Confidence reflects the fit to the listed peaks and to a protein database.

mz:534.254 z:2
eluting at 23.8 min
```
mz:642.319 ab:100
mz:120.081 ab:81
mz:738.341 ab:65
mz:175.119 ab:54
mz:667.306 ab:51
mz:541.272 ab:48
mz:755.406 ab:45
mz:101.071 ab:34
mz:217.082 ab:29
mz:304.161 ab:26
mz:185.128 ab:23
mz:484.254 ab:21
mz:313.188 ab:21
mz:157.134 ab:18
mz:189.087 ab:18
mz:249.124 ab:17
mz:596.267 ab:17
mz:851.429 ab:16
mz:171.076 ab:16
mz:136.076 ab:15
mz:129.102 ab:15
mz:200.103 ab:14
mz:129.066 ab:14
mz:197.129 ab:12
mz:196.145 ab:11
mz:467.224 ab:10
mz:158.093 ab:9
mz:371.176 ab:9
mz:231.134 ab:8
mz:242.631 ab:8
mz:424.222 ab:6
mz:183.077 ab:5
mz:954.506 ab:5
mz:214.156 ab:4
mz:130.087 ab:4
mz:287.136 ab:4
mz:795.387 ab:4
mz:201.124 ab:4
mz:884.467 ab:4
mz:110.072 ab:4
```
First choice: TDIAAYEER 99%
Explained intensity: 35%
Protein match: Spectrin beta chain, non-erythrocytic 1 (Sptbn1, Q62261)
Residues: 469-477
Termini: one end was not made by the enzyme
Matched peaks:
imm(Y): 136.08
y1-NH3+: 158.09
y1+: 175.12
a2+: 189.09
b2+: 217.08
y2-NH3+: 287.14
y2+: 304.16
y4+: 596.27
y5+: 667.31
y6+: 738.34
y7+: 851.43

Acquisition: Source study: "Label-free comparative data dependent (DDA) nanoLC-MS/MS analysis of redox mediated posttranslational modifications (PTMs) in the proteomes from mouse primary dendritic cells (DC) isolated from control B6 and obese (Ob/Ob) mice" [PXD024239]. Sample from Mus musculus. The study asks whether obesity and type 2 diabetes-like metabolic conditions increase glycation, glycoxidation and carbonylation of proteins in antigen presenting cells. Dendritic cells were isolated from leptin-deficient Ob/Ob mice and age-matched C57BL/6 controls in biological triplicates, and label-free bottom-up proteomics mapped redox-mediated post-translational modifications. Digestion enzyme: trypsin. The mass spectrometer used for acquisition was Q Exactive HF.